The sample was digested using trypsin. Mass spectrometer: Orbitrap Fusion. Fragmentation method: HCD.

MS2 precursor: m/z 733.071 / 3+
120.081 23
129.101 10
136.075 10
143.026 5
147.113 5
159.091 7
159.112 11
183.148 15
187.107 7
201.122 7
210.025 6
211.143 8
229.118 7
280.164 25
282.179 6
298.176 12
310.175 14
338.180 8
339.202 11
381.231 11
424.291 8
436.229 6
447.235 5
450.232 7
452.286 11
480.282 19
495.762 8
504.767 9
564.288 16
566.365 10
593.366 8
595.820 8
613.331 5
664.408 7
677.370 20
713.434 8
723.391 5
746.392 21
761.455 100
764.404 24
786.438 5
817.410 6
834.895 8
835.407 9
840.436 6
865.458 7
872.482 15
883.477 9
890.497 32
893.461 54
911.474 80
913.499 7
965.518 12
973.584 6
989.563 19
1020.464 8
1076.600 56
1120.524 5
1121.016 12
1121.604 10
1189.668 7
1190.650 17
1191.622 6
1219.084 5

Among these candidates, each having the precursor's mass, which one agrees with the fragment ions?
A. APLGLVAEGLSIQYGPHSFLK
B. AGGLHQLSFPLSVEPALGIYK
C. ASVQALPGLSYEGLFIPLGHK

AGGLHQLSFPLSVEPALGIYK, choice B.

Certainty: 0.99
Marked peaks:
761.455	y7+
911.474	b9+
1076.600	y10+
893.461	b9-H2O+
890.497	y8+
280.164	internal PLS-H2O
764.404	b8+
120.081	immonium F
746.392	b8-H2O+
677.370	b7+
989.563	y9+
480.282	y4+
564.288	b6+
183.148	internal PL-CO
872.482	y8-H2O+
310.175	y2+
298.176	internal PLS
159.112	internal SV-CO
381.231	y7++
339.202	internal PALG
452.286	internal PALGI
129.101	y1-H2O+
1121.604	b11+
136.075	immonium Y
504.767	b10++
883.477	a9+
593.366	y5+
495.762	b10-H2O++
595.820	b12-H2O++
211.143	internal PL
1189.668	y11+
187.107	internal SV
201.122	internal LS
229.118	internal VE
664.408	y6+
436.229	b5+
282.179	internal PAL
1191.622	b12-NH3+
447.235	b9-H2O++
147.113	y1+